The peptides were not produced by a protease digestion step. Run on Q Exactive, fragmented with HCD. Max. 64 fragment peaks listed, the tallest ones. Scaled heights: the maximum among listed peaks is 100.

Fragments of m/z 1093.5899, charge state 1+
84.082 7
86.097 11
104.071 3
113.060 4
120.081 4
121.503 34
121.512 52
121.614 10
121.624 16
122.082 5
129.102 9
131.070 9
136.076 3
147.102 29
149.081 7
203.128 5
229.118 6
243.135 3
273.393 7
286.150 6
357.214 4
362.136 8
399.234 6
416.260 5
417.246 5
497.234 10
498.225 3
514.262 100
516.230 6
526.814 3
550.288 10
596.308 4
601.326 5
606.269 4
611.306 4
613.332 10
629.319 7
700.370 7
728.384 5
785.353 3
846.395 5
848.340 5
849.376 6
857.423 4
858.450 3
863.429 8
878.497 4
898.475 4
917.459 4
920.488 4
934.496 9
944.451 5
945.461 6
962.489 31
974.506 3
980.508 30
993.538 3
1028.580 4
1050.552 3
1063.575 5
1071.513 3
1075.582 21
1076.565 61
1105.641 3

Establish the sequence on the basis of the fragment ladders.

Taking the precursor at m/z 1093.5899 with its charge of 1+, we get a neutral mass of 1092.583 Da.

Stepping through the b ions from the N-terminus, beginning from a proton (1.007):
b2 286.150: +285.143 = maybe E + R, or V + W; order not shown
b3 399.234: +113.084 = L/I
b4 514.262: +115.028 = D
b5 613.332: +99.070 = V
b6 700.370: +87.038 = S
b7 863.429: +163.059 = Y
b8 962.489: +99.060 = V
Between the last b ion and the whole peptide (MH+ - H2O): 113.09 = L/I

Result: [gap 285.143]LDVSYVL, incomplete where a mass is shown. Leu and Ile weigh the same, so both are written L.

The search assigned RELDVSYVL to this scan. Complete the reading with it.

RE accounts for the 285.143 gap (calc. 285.144).
Whole peptide: calculated 1092.582 Da, measured 1092.583.

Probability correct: 0.98
Matched peaks: 86.10 -> immonium L/I, 136.08 -> immonium Y, 229.12 -> LD internal, 243.14 -> EL internal, 286.15 -> b2, 399.23 -> b3, 497.23 -> b4-NH3, 514.26 -> b4, 596.31 -> b5-NH3, 613.33 -> b5, 700.37 -> b6, 846.40 -> b7-NH3, 863.43 -> b7, 934.50 -> a8, 945.46 -> b8-NH3, 962.49 -> b8, 1075.58 -> precursor-H2O, 1076.57 -> precursor-NH3